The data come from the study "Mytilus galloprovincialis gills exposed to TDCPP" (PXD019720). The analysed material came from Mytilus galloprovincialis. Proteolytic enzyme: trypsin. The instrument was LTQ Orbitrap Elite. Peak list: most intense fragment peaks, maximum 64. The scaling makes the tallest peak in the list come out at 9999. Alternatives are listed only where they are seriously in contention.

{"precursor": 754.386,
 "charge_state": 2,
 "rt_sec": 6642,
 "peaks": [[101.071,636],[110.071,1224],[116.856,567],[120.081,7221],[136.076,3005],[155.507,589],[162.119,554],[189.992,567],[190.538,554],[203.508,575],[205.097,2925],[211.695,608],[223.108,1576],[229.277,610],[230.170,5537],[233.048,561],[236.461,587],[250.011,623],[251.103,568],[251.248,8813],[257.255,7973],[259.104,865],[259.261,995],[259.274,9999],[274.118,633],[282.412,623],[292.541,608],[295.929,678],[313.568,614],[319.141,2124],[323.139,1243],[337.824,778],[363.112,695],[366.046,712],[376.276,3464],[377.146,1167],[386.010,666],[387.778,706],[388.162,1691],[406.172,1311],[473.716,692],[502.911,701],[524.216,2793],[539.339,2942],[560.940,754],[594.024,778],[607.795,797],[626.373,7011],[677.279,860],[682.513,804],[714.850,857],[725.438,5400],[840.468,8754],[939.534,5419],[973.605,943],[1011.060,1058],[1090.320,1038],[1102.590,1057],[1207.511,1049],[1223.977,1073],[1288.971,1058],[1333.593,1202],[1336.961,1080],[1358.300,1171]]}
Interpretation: FGNSYVDVSYK[TMT6plex]
Confidence in the match: almost certain, 99%
Modified residues: a TMT 6/10/11-plex tag on K11
Calculated mass: 1506.7557 Da
Share of listed intensity explained: 49%
Cleavages seen: 9 of 10
Protein match: Fibrillin 1 (MGAL_10B036187, A0A8B6GUZ8)
Protein positions: 666-676
Protein's organism: Mytilus galloprovincialis
Precursor neutral mass: 1506.757 Da
Ion assignments: 120.08 imm(F), 136.08 imm(Y), 205.10 b2, 223.11 SY-CO internal, 230.17 tag ion, 251.10 SY internal, 259.10 GNS internal, 319.14 b3, 376.28 y1, 388.16 b4-H2O, 406.17 b4, 539.34 y2, 626.37 y3, 725.44 y4, 840.47 y5, 939.53 y6, 1102.59 y7